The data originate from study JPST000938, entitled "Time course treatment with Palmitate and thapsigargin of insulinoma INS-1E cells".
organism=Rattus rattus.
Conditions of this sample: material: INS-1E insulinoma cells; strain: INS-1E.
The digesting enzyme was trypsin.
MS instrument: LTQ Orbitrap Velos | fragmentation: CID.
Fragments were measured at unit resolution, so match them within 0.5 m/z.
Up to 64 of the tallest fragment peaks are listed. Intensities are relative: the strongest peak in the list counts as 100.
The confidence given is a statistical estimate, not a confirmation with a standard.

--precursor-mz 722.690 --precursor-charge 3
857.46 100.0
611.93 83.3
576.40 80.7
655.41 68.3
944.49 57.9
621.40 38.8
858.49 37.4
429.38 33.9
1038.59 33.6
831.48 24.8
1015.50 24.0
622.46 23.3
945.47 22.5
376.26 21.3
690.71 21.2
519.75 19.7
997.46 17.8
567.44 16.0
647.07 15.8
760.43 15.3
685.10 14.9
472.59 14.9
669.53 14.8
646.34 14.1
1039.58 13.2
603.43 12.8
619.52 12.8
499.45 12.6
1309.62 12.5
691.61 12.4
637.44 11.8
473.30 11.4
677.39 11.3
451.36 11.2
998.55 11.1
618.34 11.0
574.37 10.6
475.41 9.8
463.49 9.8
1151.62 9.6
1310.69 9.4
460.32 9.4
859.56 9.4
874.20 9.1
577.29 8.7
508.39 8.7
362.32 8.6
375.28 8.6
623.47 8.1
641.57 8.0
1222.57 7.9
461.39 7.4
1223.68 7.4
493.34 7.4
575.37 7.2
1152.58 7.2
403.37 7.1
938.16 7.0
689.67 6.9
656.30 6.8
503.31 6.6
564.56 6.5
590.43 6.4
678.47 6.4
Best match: (+304.21)-ASSSTDGQLASPGENGEVR
Estimated confidence: confident
PTMs: an iTRAQ 8-plex tag on the N-terminus
Molecular formula: C80[13C]7H144N27[15N]O36
Calculated mass: 2165.0503 Da
Bonds covered: 10 of 18
Source protein: Protein kinase C epsilon type (Prkce, P09216)
Position in protein: 378-396
Precursor neutral mass: 2165.048 Da
Order not shown by the fragments: T5-Q8, G13-E14, E17-R19
Identified fragments: 376.26 [b1], 403.37 [y3], 429.38 [y8(2+)], 460.32 [y4], 499.45 [y10-H2O(2+)], 508.39 [y10(2+)], 567.44 [b9-H2O(2+)], 574.37 [y5], 576.40 [b9(2+)], 611.93 [b10(2+)], 637.44 [b4], 646.34 [b11-H2O(2+)], 655.41 [b11(2+)], 760.43 [y7], 857.46 [y8], 858.49 [y8 M+1], 938.16 [b17-H2O(2+)], 944.49 [y9], 945.47 [y9 M+1], 997.46 [y10-H2O], 998.55 [y10-H2O M+1], 1015.50 [y10], 1038.59 [b8], 1039.58 [b8 M+1], 1151.62 [b9], 1152.58 [b9 M+1], 1222.57 [b10], 1223.68 [b10 M+1], 1309.62 [b11], 1310.69 [b11 M+1]